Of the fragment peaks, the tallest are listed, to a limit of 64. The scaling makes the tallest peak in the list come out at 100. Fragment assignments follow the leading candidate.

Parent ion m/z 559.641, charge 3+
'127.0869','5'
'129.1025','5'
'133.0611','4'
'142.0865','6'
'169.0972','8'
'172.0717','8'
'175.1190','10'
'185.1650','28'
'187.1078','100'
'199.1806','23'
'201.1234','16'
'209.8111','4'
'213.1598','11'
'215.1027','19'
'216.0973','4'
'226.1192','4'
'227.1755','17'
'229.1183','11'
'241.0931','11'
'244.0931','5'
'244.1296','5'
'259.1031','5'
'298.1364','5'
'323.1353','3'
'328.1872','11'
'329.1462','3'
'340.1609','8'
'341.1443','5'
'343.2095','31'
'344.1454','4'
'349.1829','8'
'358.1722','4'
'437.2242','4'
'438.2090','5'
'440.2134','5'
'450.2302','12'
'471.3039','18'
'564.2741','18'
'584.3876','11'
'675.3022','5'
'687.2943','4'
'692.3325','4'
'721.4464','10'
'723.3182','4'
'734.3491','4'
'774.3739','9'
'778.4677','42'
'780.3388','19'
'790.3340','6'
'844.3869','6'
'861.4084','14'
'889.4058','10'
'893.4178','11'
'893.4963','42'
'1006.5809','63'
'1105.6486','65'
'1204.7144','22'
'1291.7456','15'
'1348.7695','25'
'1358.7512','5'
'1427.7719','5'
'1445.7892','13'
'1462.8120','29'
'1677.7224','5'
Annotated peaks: 175.12 y1; 343.21 y3; 471.30 y4; 584.39 y5; 721.45 y6; 778.47 y7; 893.50 y8; 1006.58 y9; 1105.65 y10; 1204.71 y11; 1291.75 y12; 1348.77 y13; 1462.81 y14; 215.10 b2; 329.15 b3; 1445.79 y14-17; 187.11 a2; 169.10 internal PA; 172.07 internal NG; 185.17 internal VI-28; 201.12 internal ID-28; 213.16 internal VI; 226.12 internal GSV-18; 229.12 internal ID; 241.09 internal NGS-18; 244.13 internal GSV; 259.10 internal NGS; 328.19 internal VID; 358.17 internal VNGS
Top candidate: DVNGSVVIDGHIKPAR
Confidence: almost certain, 99%
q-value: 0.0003 | From protein: Peptide/opine/nickel ABC uptake transporter, substrate-binding protein (NCAV_0776, A0A2K5AQR5) | Observed mass: 1675.901 Da

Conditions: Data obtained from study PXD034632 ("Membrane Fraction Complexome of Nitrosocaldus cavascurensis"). The material is from Candidatus Nitrosocaldus cavascurensis. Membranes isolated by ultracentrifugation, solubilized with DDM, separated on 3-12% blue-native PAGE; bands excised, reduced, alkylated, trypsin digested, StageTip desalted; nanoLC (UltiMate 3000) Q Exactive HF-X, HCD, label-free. Experimental condition: material: cell membrane fraction; medium: freshwater medium with 1 mM ammonium chloride and 1 mM pyruvate; setting: bioreactor batch culture at 68 °C, pH 7.0; extract: n-dodecyl-beta-D-maltoside solubilized membrane proteins, blue-native PAGE gel bands. For digestion, trypsin was used. Processing: isotope clusters collapsed and converted to charge 1; other peaks left as measured.